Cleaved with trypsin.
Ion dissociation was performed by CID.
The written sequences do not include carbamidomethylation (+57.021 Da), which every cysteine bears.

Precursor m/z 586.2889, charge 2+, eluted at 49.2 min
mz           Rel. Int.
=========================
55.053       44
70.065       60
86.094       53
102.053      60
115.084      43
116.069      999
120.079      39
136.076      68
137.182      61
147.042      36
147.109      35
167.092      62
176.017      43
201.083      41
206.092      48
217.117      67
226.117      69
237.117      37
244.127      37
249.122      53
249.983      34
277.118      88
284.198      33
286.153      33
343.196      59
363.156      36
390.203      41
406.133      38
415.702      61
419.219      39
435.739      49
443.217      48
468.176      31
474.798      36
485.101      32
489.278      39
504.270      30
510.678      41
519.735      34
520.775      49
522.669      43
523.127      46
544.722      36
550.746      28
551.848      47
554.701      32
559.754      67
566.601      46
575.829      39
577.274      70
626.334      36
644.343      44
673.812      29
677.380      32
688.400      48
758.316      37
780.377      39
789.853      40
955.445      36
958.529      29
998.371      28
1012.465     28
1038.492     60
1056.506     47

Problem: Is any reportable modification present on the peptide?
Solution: Modifications to report: none.

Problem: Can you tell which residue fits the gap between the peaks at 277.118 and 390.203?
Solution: gap=113.085; residue=leucine or isoleucine (L/I); residue mass=113.084

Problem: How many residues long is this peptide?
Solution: 10 residues in total.

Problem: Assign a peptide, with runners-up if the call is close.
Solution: FEIVHEEATP
Probability: 98%
Competing matches: none close

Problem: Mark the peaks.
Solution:
  70.065 Imm-P
  86.094 Imm-L/I
  116.069 y1
  120.079 Imm-F
  217.117 y2
  249.122 a2
  277.118 b2
  390.203 b3
  489.278 b4
  577.274 parent-H2O++
  626.334 b5
  955.445 b8
  1038.492 b9-H2O
  1056.506 b9

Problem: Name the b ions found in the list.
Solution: b2, b3, b4, b5, b8 and b9.

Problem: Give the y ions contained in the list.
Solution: y1 and y2.

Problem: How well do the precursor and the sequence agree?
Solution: Taking 586.2851 as the calculated m/z, the error equals +6.4 ppm.

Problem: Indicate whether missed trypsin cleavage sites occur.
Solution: Zero missed sites.